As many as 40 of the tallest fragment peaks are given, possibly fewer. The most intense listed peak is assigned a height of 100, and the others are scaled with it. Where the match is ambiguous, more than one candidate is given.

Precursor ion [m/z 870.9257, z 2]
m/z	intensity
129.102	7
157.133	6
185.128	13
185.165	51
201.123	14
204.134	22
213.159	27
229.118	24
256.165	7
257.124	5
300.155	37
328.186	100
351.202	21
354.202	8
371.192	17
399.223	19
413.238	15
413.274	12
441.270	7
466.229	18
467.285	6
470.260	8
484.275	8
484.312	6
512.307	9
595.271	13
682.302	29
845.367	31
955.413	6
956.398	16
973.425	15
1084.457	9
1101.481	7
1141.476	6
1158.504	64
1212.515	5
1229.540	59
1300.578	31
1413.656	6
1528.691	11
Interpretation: LVDLAAGQQYSEDFGK (prob. 0.99)
Modifications: none
Explained intensity: 94%
Bonds covered: 13 of 15
From protein: glutathione transferase (gstt1a, A0A671X715)
Protein positions: 70-85
Species: Sparus aurata
Peak annotations: {"y1-H2O": 129.102, "int(LA-CO)": 157.133, "int(LA)": 185.128, "a2": 185.165, "int(DL-CO)": 201.123, "y2": 204.134, "b2": 213.159, "int(DL)": 229.118, "int(LAA)": 256.165, "int(QQ)": 257.124, "int(DLA)": 300.155, "b3": 328.186, "y3": 351.202, "int(DLAA)": 371.192, "int(VDLA)": 399.223, "a4": 413.274, "b4": 441.270, "y4": 466.229, "a5": 484.312, "b5": 512.307, "y5": 595.271, "y6": 682.302, "y7": 845.367, "y8-H2O": 955.413, "y8-NH3": 956.398, "y8": 973.425, "y9-NH3": 1084.457, "y9": 1101.481, "y10-NH3": 1141.476, "y10": 1158.504, "y11-NH3": 1212.515, "y11": 1229.540, "y12": 1300.578, "y13": 1413.656, "y14": 1528.691}

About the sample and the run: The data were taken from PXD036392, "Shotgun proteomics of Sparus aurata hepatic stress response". Organism of origin: Sparus aurata. The sample: material: liver; trial: net handling; time: 45 days. Proteolysis: trypsin. MS instrument: Q Exactive.